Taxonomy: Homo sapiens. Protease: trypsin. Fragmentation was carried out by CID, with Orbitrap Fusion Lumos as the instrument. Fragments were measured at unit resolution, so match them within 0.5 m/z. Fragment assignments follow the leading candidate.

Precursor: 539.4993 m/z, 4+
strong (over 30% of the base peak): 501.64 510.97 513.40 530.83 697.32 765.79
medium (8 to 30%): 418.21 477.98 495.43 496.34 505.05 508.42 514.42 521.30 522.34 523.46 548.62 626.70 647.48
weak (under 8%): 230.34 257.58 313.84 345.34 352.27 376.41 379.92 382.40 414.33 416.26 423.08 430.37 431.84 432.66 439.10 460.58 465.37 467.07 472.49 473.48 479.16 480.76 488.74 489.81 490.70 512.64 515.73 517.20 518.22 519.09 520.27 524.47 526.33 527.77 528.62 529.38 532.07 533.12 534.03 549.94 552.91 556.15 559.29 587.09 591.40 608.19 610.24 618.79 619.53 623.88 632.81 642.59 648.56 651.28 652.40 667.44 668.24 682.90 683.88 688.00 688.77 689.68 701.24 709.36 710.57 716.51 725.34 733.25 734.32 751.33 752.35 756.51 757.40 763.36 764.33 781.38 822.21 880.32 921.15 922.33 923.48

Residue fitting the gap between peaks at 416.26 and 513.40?
The match is proline (P): gap 97.14, residue mass 97.05.

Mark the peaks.
* 416.26 = y4
* 513.40 = y5 +P
* 626.70 = y6 +L
* 647.48 = y12++
* 477.98 = y13+++ +H
* 725.34 = b4
* 765.79 = b11++
* 510.97 = b11+++
* 548.62 = b12+++ +L
* 495.43 = y5-H2O
* 496.34 = y5-NH3
* 514.42 = y5 13C

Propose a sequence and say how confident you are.
(+229.16)-GYC(+57.02)DHGGQC(+57.02)QHLPSGPR
Reliability: very high
Alternatives: nothing close

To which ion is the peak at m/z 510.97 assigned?
The peak at m/z 510.97 is the ion b11+++, which here means the first 11 residues (GYCDHGGQCQH), charge 3+.

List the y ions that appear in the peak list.
y4, y5, y6, y12 and y13.

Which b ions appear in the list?
b4, b11 and b12.